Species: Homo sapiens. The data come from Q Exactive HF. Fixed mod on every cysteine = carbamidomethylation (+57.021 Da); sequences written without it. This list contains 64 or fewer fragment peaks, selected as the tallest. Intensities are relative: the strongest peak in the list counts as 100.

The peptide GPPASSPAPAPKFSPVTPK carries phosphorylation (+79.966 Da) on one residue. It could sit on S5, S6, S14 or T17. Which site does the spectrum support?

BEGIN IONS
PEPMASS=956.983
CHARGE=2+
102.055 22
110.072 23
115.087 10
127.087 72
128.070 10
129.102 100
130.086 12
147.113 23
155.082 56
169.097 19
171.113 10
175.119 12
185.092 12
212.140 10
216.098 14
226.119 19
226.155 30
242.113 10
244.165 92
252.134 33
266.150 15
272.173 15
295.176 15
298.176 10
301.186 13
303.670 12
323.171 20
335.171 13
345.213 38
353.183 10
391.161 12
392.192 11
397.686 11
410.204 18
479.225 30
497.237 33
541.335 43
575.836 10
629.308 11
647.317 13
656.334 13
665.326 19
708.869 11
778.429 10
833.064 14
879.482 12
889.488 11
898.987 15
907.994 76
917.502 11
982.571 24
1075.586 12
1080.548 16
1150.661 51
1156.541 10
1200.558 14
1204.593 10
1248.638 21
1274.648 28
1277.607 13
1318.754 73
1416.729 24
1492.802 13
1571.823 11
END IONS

The modification is placed on S14, which gives GPPASSPAPAPKFS[Phospho]PVTPK. What is seen for y3 at 345.213 and y5 at 541.335 fits S14 and does not fit T17. When tested against b6 at 497.237, y11 at 1248.638 and y13 at 1416.729, the placement at S14 holds and the placement at S6 does not. For b6 at 497.237, y11 at 1248.638 and y13 at 1416.729, S14 gives a match and placement on S5 gives none.

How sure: 99%
Fragment ions: 127.087 -> a2, 129.102 -> y1-H2O, 130.086 -> y1-NH3, 147.113 -> y1, 155.082 -> b2, 169.097 -> internal PA, 185.092 -> internal SP, 226.155 -> y2-H2O, 244.165 -> y2, 252.134 -> b3, 266.150 -> internal PPA, 295.176 -> a4, 298.176 -> internal PVT, 323.171 -> b4, 345.213 -> y3, 353.183 -> internal PPAS, 392.192 -> b5-H2O, 410.204 -> b5, 479.225 -> b6-H2O, 497.237 -> b6, 541.335 -> y5, 575.836 -> y11-H3PO4²⁺, 647.317 -> b8-H2O, 665.326 -> b8, 708.869 -> y13²⁺, 879.482 -> y18-H3PO4²⁺, 907.994 -> precursor-H3PO4²⁺, 982.571 -> y9-H3PO4, 1080.548 -> y9, 1150.661 -> y11-H3PO4, 1248.638 -> y11, 1274.648 -> b14-H3PO4, 1318.754 -> y13-H3PO4, 1416.729 -> y13, 1571.823 -> b17-H3PO4